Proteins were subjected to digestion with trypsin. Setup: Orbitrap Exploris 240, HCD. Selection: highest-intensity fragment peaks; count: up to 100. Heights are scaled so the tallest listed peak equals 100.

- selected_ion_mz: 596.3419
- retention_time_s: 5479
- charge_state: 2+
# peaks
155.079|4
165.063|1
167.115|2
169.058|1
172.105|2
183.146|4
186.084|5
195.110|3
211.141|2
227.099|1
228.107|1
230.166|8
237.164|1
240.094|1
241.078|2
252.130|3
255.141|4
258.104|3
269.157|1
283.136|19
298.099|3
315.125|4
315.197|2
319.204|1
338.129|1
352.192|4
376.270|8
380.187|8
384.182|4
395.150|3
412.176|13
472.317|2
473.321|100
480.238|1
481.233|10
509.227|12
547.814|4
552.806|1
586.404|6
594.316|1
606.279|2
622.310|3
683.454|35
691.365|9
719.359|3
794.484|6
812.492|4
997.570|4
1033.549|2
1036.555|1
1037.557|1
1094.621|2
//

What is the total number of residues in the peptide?
Peptide length = 9 residues.

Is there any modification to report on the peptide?
Yes, the peptide carries a TMT 6/10/11-plex tag on K9.

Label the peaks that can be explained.
169.06 is b(2)-17 | 186.08 is b(2) | 230.17 is whole tag | 376.27 is y(1) | 473.32 is y(2) | 586.40 is y(3) | 606.28 is b(6) | 691.37 is a(7) | 719.36 is b(7)

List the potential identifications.
NAVSSFLPK[TMT6plex]
P(correct): 0.95
Runners-up: n/a

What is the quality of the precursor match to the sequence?
Calculation gives m/z 596.3504, hence an error of -14.2 ppm.

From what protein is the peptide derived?
ATPase PAAT (Paat, Q9D2Q3), residues 309 to 317; the same sequence is also encoded elsewhere (other genes: 1).

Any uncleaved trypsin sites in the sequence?
None.

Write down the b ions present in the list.
b2, b6 and b7.